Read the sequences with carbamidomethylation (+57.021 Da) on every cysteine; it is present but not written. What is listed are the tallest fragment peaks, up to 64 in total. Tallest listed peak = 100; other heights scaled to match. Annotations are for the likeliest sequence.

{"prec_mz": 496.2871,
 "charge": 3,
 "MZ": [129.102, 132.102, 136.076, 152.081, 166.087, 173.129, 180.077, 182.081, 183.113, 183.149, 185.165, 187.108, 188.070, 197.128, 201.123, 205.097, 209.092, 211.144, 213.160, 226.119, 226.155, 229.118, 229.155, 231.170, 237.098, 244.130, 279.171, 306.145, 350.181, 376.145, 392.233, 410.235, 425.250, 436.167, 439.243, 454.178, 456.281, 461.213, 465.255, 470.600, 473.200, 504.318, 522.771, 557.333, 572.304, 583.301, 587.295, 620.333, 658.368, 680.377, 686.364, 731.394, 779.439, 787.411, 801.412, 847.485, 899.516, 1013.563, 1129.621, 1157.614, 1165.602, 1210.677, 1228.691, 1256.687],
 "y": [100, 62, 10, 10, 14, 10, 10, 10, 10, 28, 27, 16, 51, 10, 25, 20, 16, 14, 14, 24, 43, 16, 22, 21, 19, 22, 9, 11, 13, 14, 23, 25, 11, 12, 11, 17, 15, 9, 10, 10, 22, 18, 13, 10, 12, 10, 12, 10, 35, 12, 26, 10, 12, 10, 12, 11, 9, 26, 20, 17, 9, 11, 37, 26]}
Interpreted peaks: 132.102 is y1, 231.170 is y2, 244.130 is b2, 473.200 is b4, 801.412 is b7, 465.255 is b8^2+, 522.771 is b9^2+, 1157.614 is b10, 1256.687 is b11, 213.160 is y2-18, 226.119 is b2-18, 620.333 is b11-17^2+, 1129.621 is a10, 1228.691 is a11
Top candidate: DKNDKTVKDLVVL (very high)
Modifications: none
Theoretical neutral mass: 1485.8403 Da
Mass error: -0.5 ppm
Source protein: Heat shock protein 90 (hsp-90, Q18688)
Measured neutral mass: 1485.839 Da
Peptide ends: one end was not made by the enzyme

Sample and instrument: The sample originates from Caenorhabditis elegans. Experimental condition: strain: syp-4::ha(ie29); gfp::cosa-1(meIs8); genotype: HA-tagged SYP-4, GFP-tagged COSA-1; material: meiotic nuclei from germline; time: young adult (48 hours after L1); medium: peptone-enriched nematode growth medium with E. coli OP50; treatment: bait: anti-HA antibody (SYP-4::HA); extract: anti-HA immunoprecipitation, in-gel digestion. Proteolysis was carried out with chymotrypsin.